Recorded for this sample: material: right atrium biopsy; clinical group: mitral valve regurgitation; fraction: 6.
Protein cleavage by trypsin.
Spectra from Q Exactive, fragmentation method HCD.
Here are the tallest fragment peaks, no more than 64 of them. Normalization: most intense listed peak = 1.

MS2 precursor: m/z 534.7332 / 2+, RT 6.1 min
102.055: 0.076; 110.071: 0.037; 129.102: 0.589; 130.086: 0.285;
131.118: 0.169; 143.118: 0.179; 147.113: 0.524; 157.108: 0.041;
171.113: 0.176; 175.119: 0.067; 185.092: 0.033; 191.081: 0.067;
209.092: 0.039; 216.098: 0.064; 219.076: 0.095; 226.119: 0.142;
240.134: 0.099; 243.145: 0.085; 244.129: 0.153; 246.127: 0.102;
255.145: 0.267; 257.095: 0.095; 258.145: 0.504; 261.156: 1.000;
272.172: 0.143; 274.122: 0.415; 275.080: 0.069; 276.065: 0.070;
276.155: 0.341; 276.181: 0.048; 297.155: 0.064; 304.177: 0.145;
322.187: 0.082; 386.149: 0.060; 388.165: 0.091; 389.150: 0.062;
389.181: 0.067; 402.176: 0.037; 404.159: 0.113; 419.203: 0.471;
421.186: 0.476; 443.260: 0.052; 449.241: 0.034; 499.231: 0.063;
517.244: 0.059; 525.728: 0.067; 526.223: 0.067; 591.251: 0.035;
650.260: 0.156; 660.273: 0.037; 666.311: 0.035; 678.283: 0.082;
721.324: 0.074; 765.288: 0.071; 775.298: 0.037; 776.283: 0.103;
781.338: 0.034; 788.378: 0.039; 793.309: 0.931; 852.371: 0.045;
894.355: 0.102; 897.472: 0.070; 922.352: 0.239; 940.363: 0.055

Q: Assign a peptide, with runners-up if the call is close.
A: RFN(deam)DGSDEK
Est. probability: 99%
Other contenders: n/a

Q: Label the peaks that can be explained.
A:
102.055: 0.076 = imm(E); 110.071: 0.037 = unassigned; 129.102: 0.589 = y1-H2O; 130.086: 0.285 = y1-NH3;
131.118: 0.169 = unassigned; 143.118: 0.179 = unassigned; 147.113: 0.524 = y1; 157.108: 0.041 = unassigned;
171.113: 0.176 = unassigned; 175.119: 0.067 = unassigned; 185.092: 0.033 = unassigned; 191.081: 0.067 = unassigned;
209.092: 0.039 = unassigned; 216.098: 0.064 = unassigned; 219.076: 0.095 = unassigned; 226.119: 0.142 = unassigned;
240.134: 0.099 = unassigned; 243.145: 0.085 = unassigned; 244.129: 0.153 = unassigned; 246.127: 0.102 = unassigned;
255.145: 0.267 = unassigned; 257.095: 0.095 = unassigned; 258.145: 0.504 = y2-H2O; 261.156: 1.000 = unassigned;
272.172: 0.143 = unassigned; 274.122: 0.415 = unassigned; 275.080: 0.069 = unassigned; 276.065: 0.070 = unassigned;
276.155: 0.341 = y2; 276.181: 0.048 = a2; 297.155: 0.064 = unassigned; 304.177: 0.145 = b2;
322.187: 0.082 = unassigned; 386.149: 0.060 = unassigned; 388.165: 0.091 = unassigned; 389.150: 0.062 = unassigned;
389.181: 0.067 = unassigned; 402.176: 0.037 = b3-NH3; 404.159: 0.113 = unassigned; 419.203: 0.471 = b3;
421.186: 0.476 = unassigned; 443.260: 0.052 = unassigned; 449.241: 0.034 = unassigned; 499.231: 0.063 = unassigned;
517.244: 0.059 = unassigned; 525.728: 0.067 = prec-H2O 2+; 526.223: 0.067 = prec-NH3 2+; 591.251: 0.035 = b5;
650.260: 0.156 = y6; 660.273: 0.037 = b6-H2O; 666.311: 0.035 = unassigned; 678.283: 0.082 = b6;
721.324: 0.074 = unassigned; 765.288: 0.071 = y7; 775.298: 0.037 = b7-H2O; 776.283: 0.103 = b7-NH3;
781.338: 0.034 = unassigned; 788.378: 0.039 = unassigned; 793.309: 0.931 = b7; 852.371: 0.045 = unassigned;
894.355: 0.102 = a8; 897.472: 0.070 = unassigned; 922.352: 0.239 = b8; 940.363: 0.055 = unassigned

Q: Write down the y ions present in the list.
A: y1, y2, y6 and y7.

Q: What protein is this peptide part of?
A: ATP synthase F(1) complex subunit alpha, mitochondrial (ATP5F1A, P25705), residues 231 to 239.

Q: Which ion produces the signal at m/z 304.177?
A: Ion b2 is the peak at m/z 304.177: the first 2 residues (RF), charge 1+.